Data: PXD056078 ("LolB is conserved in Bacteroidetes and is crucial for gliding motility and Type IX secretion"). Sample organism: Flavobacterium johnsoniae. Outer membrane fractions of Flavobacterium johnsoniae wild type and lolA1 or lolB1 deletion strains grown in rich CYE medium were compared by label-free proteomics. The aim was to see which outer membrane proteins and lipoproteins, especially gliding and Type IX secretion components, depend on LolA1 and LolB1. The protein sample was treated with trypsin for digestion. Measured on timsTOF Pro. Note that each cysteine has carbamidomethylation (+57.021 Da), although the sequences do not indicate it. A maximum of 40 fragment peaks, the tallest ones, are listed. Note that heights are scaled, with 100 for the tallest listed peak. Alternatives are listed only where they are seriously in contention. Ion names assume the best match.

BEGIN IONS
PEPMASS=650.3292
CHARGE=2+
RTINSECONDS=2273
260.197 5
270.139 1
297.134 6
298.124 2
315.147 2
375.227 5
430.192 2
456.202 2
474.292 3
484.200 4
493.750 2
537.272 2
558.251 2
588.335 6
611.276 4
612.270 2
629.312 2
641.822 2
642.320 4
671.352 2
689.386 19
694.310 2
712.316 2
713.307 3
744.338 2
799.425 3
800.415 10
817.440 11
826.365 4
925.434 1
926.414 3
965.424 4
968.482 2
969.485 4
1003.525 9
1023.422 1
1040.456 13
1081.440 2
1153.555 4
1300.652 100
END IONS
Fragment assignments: -
Interpretation: not identified
Measured neutral mass: 1298.644 Da